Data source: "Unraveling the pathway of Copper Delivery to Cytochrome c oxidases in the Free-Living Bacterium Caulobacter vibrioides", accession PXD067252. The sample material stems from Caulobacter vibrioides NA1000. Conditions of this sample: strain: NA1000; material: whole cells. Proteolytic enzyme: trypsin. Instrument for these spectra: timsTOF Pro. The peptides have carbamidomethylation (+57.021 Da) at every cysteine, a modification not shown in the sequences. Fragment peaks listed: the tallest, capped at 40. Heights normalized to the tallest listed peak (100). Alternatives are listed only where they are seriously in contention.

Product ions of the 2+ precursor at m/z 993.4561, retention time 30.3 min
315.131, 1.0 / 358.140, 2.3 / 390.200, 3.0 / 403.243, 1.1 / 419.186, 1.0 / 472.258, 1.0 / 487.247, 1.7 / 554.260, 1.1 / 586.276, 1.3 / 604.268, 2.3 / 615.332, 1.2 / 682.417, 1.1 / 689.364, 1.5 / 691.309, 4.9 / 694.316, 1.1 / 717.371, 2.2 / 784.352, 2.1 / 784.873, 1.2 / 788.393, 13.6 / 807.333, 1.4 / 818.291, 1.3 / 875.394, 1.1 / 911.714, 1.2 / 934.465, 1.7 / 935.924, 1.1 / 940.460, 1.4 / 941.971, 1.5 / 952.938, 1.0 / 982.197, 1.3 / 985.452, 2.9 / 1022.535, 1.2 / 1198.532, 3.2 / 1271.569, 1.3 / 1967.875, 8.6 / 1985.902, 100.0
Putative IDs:
1. AFAEGQLAPHSADWDENK 90%
Modifications: none
Formula: C87H124N24O30
Precursor error: +3.1 ppm
Matched intensity: 75%
Bonds covered: 5 of 17
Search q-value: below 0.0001
Protein: Acyl-CoA dehydrogenase, short-chain specific (CCNA_01412, A0A0H3C6G8)
Position in protein: 20-37
Taxon: Caulobacter vibrioides
What each peak is:
y3	390.20
b4	419.19
b6	604.27
y5	691.31
y14^2+	784.35
b8	788.39
y16-18^2+	875.39
y10	1198.53
p	1985.90